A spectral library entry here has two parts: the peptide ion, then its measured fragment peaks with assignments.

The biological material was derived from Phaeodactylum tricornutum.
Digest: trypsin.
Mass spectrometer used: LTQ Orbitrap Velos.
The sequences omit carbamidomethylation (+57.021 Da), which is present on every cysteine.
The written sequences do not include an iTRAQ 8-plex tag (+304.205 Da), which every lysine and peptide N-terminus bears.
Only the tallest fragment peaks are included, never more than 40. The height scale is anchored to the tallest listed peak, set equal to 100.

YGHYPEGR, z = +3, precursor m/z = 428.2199
110.07 100 Imm-H
112.09 3 Imm-R-NH3
136.07 56 Imm-Y
145.10 3
147.11 3
153.11 7
158.09 4 y1-NH3
163.10 3
167.09 8 int(GH-CO)
175.12 10 y1
195.09 5 int(GH)
199.11 5 int(PE-CO)
201.18 2
208.95 4
215.12 3 y2-NH3
227.10 7 int(PE)
229.62 12 y4++
232.14 29 y2
273.13 3
280.17 5
284.12 4 int(PEG)
295.17 4
301.15 3
305.20 6
317.68 29
331.68 19 b3++
361.18 7 y3
379.74 2
398.20 2
399.21 3
440.27 7 a1
441.21 7 y4-NH3
458.23 78 y4
467.27 3
468.27 23 b1
497.30 3 a2
525.29 67 b2
621.30 26 y5
634.35 11 a3
662.35 12 b3
Conf.: 99%

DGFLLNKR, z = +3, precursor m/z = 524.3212
110.07 22
141.09 13
143.10 17
145.10 13
147.11 17
149.12 14
153.11 22
157.10 16
159.10 29
161.11 19
163.11 19
175.12 66 y1
201.18 58
203.18 41
205.19 19
219.19 42
221.19 25
305.21 29 cleaved tag
376.25 28
420.23 64 b1
451.31 20
469.94 14
477.26 26 b2
576.36 61 y7++
596.33 13 a3
624.32 63 b3
633.87 100
676.88 29
703.40 16
703.91 20
704.42 30 y3-NH3
705.91 23
711.91 21
712.92 31
713.42 32
714.92 30
737.41 33 b4
834.54 15 y4
847.51 14
1266.73 41
Conf.: 99%

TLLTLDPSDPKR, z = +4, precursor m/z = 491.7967
136.08 7
145.11 6
153.11 13
175.12 6 y1
187.14 6
217.13 10
219.19 9
223.11 6
255.08 7
257.09 7
305.20 8
320.16 21
336.88 19
346.21 9
352.74 32 y3++
369.25 10
374.85 6
388.25 9
400.77 8
406.26 13 b1
441.75 18
451.31 19
454.29 33
471.78 8
475.31 9
487.29 7 p-H2O++++
502.29 100 y6++
513.82 9
518.82 16
519.34 26 b2
527.82 64
559.80 35 y7++
564.40 6
598.35 7
616.35 14 y8++
632.42 17 b3
666.87 27 y9++
714.41 6 y10-H2O++
723.41 10 y10++
733.47 7 b4
Conf.: 99%

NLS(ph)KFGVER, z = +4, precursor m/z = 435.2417
143.10 10
145.11 10
153.11 84
175.12 22 y1
201.18 10
210.95 12
215.13 7
219.19 11
292.67 6
301.18 5
304.16 23 y2
305.21 22 cleaved tag
322.23 5
330.21 6
335.89 44
345.22 17
384.92 6
403.23 12 y3
406.24 7
406.49 13
410.75 33 p-H3PO4++++
411.00 22 p-H3PO4++++ isotope
419.25 58 b1
429.59 9
451.31 7
460.25 100 y4
502.33 7
503.33 7
508.82 21
517.33 38 b4-H3PO4++
520.31 8 y6++
532.34 6 b2
554.82 19 y7-H3PO4++
568.82 32
601.36 26 b3-H3PO4
607.32 63 y5
611.36 22 y8-H3PO4++
616.36 6
618.38 31
668.38 18
Conf.: 99%

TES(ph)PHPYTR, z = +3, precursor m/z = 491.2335
110.07 36 Imm-H
112.09 5 Imm-R-NH3
158.08 6
159.10 10
160.09 13
161.11 10
162.09 16
162.11 11
163.10 18
166.06 5
175.12 14 y1
196.13 4
201.18 6
207.12 9 int(PH-CO)
233.12 4
235.12 12 int(PH)
250.12 5
259.14 4 y2-NH3
268.64 10 y4++
305.21 4 cleaved tag
322.24 4
328.19 6
337.19 40
362.23 8
388.24 7
396.71 6
405.72 18
406.26 10 b1
419.72 10 b5-H3PO4++
420.20 4
439.23 6 y3
457.25 4
458.57 26 p-H3PO4+++
483.26 7
519.25 6 y4-NH3
536.28 100 y4
578.30 6
604.32 23 b3-H3PO4
673.34 4 y5
701.37 7 b4-H3PO4
Conf.: 99%

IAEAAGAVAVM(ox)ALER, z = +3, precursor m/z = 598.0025
136.08 18
143.12 23 int(AV-CO)
171.11 16 int(AV)
175.12 29 y1
345.21 43
376.25 15
380.73 36
394.31 15
409.24 36
410.30 19
412.32 27
418.29 51 b1
428.32 16
430.33 32
444.76 17
467.26 95
488.28 34 y4
489.33 46 b2
493.28 47
561.37 32
571.32 30 y5-CH4SO
579.38 43
617.39 25
618.37 93 b3
635.32 44 y5
670.39 46 y6-CH4SO
689.41 72 b4
734.39 55 y6
736.39 17
741.42 91 y7-CH4SO
760.45 25 b5
805.42 87 y7
817.47 99 b6
840.49 36 y8-CH4SO
865.44 15
888.51 100 b7
904.49 37 y8
968.55 30 y10-CH4SO
987.57 15 b8
1032.55 23 y10
Conf.: 99%